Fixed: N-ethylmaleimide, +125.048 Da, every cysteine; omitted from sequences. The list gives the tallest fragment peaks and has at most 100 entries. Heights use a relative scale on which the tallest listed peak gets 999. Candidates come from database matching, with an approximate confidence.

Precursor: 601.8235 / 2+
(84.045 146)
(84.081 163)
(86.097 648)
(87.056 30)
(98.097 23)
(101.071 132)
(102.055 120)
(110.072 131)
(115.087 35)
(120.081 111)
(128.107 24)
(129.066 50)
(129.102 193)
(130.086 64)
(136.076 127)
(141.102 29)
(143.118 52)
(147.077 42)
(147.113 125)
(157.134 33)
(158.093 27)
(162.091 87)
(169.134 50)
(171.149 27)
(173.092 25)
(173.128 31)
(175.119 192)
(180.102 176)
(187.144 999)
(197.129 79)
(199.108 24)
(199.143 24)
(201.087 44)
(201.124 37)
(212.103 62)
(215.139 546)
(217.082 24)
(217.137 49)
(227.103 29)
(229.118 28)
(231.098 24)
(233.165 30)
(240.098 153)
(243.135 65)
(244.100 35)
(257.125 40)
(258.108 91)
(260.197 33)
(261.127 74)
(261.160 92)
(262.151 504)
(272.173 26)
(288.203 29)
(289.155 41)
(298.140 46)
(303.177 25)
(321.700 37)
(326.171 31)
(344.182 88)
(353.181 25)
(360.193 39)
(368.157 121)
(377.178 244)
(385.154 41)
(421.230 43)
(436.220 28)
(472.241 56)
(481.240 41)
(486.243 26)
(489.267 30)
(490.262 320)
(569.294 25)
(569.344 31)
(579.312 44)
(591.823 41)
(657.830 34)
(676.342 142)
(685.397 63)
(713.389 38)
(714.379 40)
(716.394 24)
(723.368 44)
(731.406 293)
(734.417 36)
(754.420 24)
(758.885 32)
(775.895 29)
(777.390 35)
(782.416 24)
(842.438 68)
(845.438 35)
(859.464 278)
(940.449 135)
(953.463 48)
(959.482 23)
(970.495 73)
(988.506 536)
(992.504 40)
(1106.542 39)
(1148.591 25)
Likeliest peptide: TLEQQIIDSR
Match confidence: 0.99
Other candidates: nothing close
Modifications: none
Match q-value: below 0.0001
Neutral mass: 1201.632 Da
Stretches of unproven order: T1-L2, Q5-I6
Matched peaks: 175.119 is y1+, 262.151 is y2+, 377.178 is y3+, 490.262 is y4+, 731.406 is y6+, 859.464 is y7+, 988.506 is y8+, 215.139 is b2+, 344.182 is b3+, 472.241 is b4+, 713.389 is b6+, 158.093 is y1-NH3+, 714.379 is y6-NH3+, 842.438 is y7-NH3+, 421.230 is y7-H2O++, 970.495 is y8-H2O+, 486.243 is y8-NH3++, 197.129 is b2-H2O+, 326.171 is b3-H2O+, 187.144 is a2+, 201.124 is internal ID-CO, 229.118 is internal ID, 240.098 is internal EQ-H2O, 243.135 is internal LE, 257.125 is internal QQ, 258.108 is internal EQ, 84.045 is immonium E-H2O, 86.097 is immonium L/I, 101.071 is immonium Q, 102.055 is immonium E

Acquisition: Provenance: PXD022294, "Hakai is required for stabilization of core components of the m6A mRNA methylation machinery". The biological material was derived from Drosophila melanogaster. Sample details: strain: S2R+; material: cells; genotype: control knockdown (lacZ dsRNA). Proteins were cut into peptides with trypsin. Precursors were fragmented using HCD; instrument: Q Exactive Plus.